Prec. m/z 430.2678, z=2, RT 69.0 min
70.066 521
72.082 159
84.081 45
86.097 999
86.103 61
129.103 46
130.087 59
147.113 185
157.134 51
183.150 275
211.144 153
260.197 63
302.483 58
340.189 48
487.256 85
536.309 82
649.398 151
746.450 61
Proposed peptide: LPIEFLK [confident]
Error: -0.5 ppm
Explained intensity: 89%
Bond coverage: 5 of 6
Observed mass: 858.521 Da
Annotation:
70.066  imm(P)
84.081  imm(K-NH3)
86.097  imm(L/I)
129.103  y1-H2O+
130.087  y1-NH3+
147.113  y1+
183.150  a2+
211.144  b2+
260.197  y2+
340.189  internal-PIE
487.256  internal-PIEF
536.309  y4+
649.398  y5+
746.450  y6+

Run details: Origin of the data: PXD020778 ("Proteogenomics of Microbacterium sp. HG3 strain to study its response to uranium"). Source species: Microbacterium sp. Sample conditions: strain: HG3. Digestion: trypsin. MS used: Q Exactive HF.